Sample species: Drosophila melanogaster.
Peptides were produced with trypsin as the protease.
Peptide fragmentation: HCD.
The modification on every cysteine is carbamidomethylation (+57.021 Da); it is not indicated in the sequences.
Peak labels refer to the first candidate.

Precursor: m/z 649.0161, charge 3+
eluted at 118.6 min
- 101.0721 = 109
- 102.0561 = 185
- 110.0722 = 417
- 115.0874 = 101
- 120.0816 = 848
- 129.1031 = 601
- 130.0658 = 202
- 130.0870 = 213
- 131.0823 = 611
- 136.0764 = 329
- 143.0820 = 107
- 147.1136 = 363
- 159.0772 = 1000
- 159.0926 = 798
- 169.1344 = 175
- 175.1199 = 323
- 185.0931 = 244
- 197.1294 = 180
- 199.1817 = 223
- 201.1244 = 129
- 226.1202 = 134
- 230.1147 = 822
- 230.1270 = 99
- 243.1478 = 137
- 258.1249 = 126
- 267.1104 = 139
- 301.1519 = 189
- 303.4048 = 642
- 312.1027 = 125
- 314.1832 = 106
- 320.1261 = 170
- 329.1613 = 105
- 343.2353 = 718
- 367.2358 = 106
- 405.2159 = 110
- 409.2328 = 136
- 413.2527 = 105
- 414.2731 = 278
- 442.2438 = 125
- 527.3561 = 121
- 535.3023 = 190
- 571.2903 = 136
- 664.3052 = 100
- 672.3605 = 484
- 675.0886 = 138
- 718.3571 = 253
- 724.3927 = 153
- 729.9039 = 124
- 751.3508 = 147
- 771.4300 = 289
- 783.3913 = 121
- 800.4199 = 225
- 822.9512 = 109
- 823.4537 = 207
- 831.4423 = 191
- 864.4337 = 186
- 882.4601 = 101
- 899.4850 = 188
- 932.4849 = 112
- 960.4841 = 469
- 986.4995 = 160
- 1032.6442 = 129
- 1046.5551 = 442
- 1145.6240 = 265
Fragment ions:
147.1136	y1 +K
343.2353	y3 +PV
414.2731	y4 +A
527.3561	y5 +I
771.4300	y7 +DE
1145.6240	y10 +VFQ
729.9039	y13++ +ANK
822.9512	y14++ +W
159.0772	b2 +SA
230.1147	b3 +A
301.1519	b4 +A
899.4850	b9
1046.5551	b10 +F
129.1031	y1-H2O
130.0870	y1-NH3
882.4601	b9-NH3
131.0823	a2
115.0874	internal AA-CO
143.0820	internal AA
169.1344	internal PV-CO
197.1294	internal PV
243.1478	internal NK
258.1249	internal AW
314.1832	internal ANK
329.1613	internal AAW
413.2527	internal ANKV
101.0721	imm. Q
102.0561	imm. E
120.0816	imm. F
159.0926	imm. W
823.4537	y14++ M+1
Candidate: SAAAWANKVFQDEIAPVK
Reliability: confident, 99%
Mods: none; Elemental formula: C89H137N23O26; Theoretical neutral mass: 1944.0105 Da; Mass error: +8.2 ppm; Bonds covered: 12 of 17; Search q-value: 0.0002; Protein match: Acetyl-CoA acetyltransferase 1, isoform A (Acat1, Q9W3N9); Location: 205-222; Organism: Drosophila melanogaster; Measured neutral mass: 1944.026 Da